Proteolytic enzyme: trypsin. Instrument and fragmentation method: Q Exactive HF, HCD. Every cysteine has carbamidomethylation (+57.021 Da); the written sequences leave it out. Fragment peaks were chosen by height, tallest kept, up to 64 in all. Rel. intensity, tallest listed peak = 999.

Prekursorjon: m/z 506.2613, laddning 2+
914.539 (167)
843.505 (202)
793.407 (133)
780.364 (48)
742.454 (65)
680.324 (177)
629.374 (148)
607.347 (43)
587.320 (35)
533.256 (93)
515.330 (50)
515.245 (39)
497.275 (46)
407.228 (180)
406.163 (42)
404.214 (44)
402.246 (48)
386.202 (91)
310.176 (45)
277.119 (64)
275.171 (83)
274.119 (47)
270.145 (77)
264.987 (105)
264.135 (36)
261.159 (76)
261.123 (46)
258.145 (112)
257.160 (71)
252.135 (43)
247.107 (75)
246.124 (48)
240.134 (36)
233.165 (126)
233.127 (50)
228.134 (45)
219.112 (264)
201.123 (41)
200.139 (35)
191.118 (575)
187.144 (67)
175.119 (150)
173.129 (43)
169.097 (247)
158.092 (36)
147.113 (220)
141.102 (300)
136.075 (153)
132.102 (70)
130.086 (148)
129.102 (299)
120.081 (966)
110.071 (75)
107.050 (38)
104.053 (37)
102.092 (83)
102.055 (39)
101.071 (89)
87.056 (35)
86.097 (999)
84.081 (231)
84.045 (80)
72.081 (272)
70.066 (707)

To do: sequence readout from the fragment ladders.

Since the precursor at m/z 506.2613 has charge 2+, its neutral mass is 1010.508 Da.

From the C-terminus, the y series, with water plus one proton (19.018) as its origin:
y1 147.113: +128.095 = K
y2 275.171: +128.058 = Q
y3 404.214: +129.043 = E
y4 533.256: +129.042 = E
y5 680.324: +147.068 = F
y6 793.407: +113.083 = L/I
Mass difference, last y ion to MH+: 218.11 = a gap that could be A + F

These steps get as far as [218.11 Da]LFEEQK, leaving the gaps open. Mass does not tell L from I, so L stands for either.

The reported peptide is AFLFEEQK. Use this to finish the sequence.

218.11 Da is AF, whose residues add up to 218.106.
Calculated mass 1010.507 Da; observed 1010.508 Da.

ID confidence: secure, 99%
Fragment matches: 147.113 y(1); 275.171 y(2); 404.214 y(3); 533.256 y(4); 680.324 y(5); 793.407 y(6); 219.112 b(2); 129.102 y(1)-H2O; 130.086 y(1)-NH3; 257.160 y(2)-H2O; 258.145 y(2)-NH3; 386.202 y(3)-H2O; 515.245 y(4)-H2O; 191.118 a(2); 233.165 internal FL-CO; 261.159 internal FL; 277.119 internal FE; 406.163 internal FEE; 84.045 imm E-H2O; 84.081 imm K-NH3; 86.097 imm L/I; 101.071 imm Q; 102.055 imm E; 120.081 imm F